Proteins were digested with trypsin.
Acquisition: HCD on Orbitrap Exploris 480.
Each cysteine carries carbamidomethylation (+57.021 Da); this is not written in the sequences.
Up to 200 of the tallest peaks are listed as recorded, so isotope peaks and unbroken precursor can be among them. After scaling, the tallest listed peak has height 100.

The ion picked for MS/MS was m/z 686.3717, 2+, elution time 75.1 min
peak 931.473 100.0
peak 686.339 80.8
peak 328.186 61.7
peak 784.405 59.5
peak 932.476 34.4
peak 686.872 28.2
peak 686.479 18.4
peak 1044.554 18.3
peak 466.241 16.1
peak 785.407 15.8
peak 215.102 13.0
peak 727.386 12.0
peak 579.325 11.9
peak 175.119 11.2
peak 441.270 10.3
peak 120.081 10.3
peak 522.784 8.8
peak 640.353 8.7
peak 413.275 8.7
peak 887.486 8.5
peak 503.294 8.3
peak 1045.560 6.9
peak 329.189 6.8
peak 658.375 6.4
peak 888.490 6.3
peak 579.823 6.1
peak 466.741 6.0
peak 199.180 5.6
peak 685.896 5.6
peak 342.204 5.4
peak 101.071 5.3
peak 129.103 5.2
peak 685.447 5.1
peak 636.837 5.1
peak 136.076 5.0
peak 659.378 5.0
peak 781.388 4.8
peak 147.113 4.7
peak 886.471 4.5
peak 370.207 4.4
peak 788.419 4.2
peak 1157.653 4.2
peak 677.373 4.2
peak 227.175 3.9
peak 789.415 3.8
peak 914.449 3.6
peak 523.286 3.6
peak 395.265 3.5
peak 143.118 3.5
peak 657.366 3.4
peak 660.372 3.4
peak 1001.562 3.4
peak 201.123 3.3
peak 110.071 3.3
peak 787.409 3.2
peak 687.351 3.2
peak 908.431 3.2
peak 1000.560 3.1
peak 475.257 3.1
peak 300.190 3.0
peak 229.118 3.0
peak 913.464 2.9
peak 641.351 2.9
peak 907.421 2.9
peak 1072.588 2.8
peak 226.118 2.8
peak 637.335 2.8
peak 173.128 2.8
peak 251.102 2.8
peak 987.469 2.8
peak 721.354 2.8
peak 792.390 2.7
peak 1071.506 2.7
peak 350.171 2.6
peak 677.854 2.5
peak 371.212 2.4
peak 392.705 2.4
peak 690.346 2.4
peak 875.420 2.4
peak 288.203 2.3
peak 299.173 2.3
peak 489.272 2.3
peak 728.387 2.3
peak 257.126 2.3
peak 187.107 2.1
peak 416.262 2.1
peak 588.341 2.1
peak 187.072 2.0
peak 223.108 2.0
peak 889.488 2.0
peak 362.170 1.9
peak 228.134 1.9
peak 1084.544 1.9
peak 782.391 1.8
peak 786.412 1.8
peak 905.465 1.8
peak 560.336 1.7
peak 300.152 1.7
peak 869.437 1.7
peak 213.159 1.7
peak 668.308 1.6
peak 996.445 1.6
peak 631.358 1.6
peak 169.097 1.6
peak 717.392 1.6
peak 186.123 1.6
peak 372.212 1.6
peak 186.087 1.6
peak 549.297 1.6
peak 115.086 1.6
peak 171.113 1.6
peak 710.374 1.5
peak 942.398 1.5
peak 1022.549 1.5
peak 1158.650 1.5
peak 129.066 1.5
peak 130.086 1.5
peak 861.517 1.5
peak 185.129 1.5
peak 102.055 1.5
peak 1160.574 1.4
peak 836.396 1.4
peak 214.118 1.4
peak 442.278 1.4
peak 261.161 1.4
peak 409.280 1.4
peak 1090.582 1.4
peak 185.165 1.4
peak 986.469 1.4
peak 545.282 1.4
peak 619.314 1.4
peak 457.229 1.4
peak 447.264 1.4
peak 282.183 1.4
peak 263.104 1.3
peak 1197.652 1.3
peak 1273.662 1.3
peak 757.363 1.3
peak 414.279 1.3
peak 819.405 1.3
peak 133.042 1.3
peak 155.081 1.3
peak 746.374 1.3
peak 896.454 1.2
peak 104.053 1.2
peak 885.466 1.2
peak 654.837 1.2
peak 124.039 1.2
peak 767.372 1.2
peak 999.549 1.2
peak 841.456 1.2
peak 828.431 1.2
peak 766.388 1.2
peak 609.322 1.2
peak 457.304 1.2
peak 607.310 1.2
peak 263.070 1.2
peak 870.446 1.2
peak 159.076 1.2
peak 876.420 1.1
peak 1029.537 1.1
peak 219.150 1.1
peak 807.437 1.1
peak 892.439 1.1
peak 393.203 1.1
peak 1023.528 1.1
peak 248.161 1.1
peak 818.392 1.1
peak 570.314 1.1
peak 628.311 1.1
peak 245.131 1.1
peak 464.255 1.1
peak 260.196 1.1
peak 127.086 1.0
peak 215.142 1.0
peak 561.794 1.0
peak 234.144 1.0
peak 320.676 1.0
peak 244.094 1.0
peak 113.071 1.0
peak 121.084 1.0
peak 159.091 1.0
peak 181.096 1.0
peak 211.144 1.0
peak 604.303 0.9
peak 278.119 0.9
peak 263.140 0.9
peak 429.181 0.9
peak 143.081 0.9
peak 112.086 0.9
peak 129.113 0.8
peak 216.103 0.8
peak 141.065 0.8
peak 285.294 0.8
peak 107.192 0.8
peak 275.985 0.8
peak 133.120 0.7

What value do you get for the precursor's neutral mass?
With 1.00728 as the proton mass, (m/z − 1.00728) × 2 = 1370.729 Da.

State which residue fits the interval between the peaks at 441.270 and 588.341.
The spacing comes out at 147.071. That corresponds to phenylalanine (F), residue mass 147.068.

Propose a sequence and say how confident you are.
#1 VDLIFGSHSQLR - confident

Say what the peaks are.
101.071 → immonium Q
110.071 → immonium H
112.086 → immonium R-NH3
120.081 → immonium F
121.084 → immonium F isotope
129.113 → immonium R
175.119 → y_1
187.107 → a_2
199.180 → int LI-CO
201.123 → int DL-CO
215.102 → b_2
216.103 → b_2 isotope
227.175 → int LI
229.118 → int DL
261.161 → int IF
288.203 → y_2
300.190 → a_3
328.186 → b_3
329.189 → b_3 isotope
342.204 → int DLI
392.705 → y_7++
413.275 → a_4
414.279 → a_4 isotope
416.262 → y_3
441.270 → b_4
442.278 → b_4 isotope
457.229 → y_8-H2O++
466.241 → y_8++
466.741 → y_8++ isotope
489.272 → int DLIF
503.294 → y_4
522.784 → y_9++
523.286 → y_9++ isotope
570.314 → y_10-H2O++
579.325 → y_10++
579.823 → y_10++ isotope
588.341 → b_5
636.837 → y_11++
637.335 → y_11++ isotope
640.353 → y_5
641.351 → y_5 isotope
677.373 → precursor-H2O++
677.854 → precursor-NH3++
727.386 → y_6
728.387 → y_6 isotope
766.388 → y_7-H2O
767.372 → y_7-NH3
784.405 → y_7
785.407 → y_7 isotope
786.412 → y_7 2nd isotope
913.464 → y_8-H2O
914.449 → y_8-NH3
931.473 → y_8
932.476 → y_8 isotope
1044.554 → y_9
1045.560 → y_9 isotope
1084.544 → b_10
1157.653 → y_10
1158.650 → y_10 isotope

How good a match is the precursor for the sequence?
By calculation the m/z is 686.3726, which means an error of -1.3 ppm.

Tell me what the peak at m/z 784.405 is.
The m/z 784.405 peak is y_7, meaning the last 7 residues (GSHSQLR), charge 1+.

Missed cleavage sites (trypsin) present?
No missed cleavages.